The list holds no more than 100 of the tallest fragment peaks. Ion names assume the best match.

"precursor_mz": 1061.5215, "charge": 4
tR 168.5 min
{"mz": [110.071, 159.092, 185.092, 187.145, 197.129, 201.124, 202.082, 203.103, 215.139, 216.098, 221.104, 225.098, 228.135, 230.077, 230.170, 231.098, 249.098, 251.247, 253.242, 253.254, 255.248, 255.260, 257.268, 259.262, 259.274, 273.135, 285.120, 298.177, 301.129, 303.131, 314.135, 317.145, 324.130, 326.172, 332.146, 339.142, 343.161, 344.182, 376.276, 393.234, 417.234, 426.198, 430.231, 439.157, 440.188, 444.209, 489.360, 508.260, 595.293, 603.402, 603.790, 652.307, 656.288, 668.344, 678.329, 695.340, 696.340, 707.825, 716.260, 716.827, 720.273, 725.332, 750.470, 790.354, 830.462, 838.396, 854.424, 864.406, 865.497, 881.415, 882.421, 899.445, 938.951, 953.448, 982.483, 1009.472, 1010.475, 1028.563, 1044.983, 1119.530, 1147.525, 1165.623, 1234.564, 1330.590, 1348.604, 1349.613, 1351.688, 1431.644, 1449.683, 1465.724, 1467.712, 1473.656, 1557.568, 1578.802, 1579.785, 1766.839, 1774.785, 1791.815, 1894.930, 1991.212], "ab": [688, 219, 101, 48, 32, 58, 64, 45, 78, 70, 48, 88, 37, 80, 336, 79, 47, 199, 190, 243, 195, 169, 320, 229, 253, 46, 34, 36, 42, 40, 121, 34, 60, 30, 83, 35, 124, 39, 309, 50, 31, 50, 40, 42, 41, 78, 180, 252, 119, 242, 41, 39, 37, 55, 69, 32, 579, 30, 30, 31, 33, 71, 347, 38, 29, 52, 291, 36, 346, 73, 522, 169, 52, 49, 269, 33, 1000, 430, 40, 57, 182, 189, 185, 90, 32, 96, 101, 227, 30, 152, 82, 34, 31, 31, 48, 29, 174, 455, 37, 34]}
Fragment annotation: y1 at 376.28, y2 at 489.36, y3 at 603.40, y4 at 750.47, y5 at 865.50, y6 at 1028.56, y7 at 1165.62, y9 at 1351.69, y10 at 1465.72, y11 at 1578.80, y14 at 1894.93, b1 at 393.23, b2 at 508.26, b3 at 595.29, b4 at 696.34, b5 at 882.42, b6 at 1010.48, b7 at 1147.53, b8 at 1234.56, b9 at 1348.60, b10^2+ at 725.33, b13 at 1791.82, b4-H2O at 678.33, b5-H2O at 864.41, b9-H2O at 1330.59, b10-H2O at 1431.64, b10-NH3^2+ at 716.83, b13-NH3 at 1774.79, b16-H2O^2+ at 1044.98, a4 at 668.34, a5 at 854.42, a6 at 982.48, int. TT-H2O at 185.09, int. TL-CO at 187.15, int. TL-H2O at 197.13, int. SN at 202.08, int. TT at 203.10, int. TL at 215.14, int. NT at 216.10, int. HS at 225.10, int. LN at 228.14, int. ND at 230.08, int. TE at 231.10, int. HY-CO at 273.14, int. SNT-H2O at 285.12, int. HY at 301.13, int. SNT at 303.13, int. TTE-H2O at 314.14, int. TTN at 317.15, int. GEH at 324.13, int. TEI-H2O at 326.17, int. TTE at 332.15, int. HSN at 339.14, int. LND at 343.16, int. TEI at 344.18, int. ITTN at 430.23, int. HSNT at 440.19, int. TLND at 444.21, Imm-H at 110.07, Imm-W at 159.09, intact tag at 230.17
Suggested sequence: [TMT6plex]-YDSTWQHSNTLNDITTEITTNINGEHYDFNIK[TMT6plex]
Confidence in the match: very high, 99%
Monoisotopic mass: 4242.0547 Da
Precursor mass error: +0.5 ppm
Intensity explained: 75%
Cleavages seen: 22 of 31
Neutral mass: 4242.057 Da

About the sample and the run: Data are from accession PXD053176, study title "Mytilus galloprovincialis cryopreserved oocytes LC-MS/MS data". Biological source: Mytilus galloprovincialis. Conditions of this sample: material: oocytes; multiplexed conditions: seawater control, DMSO 1.5 M, ethylene glycol 1.5 M, each cryoprotectant with flash freezing or monitored slow freezing; fraction: 5. The proteins were cleaved with trypsin. Run on LTQ Orbitrap Elite.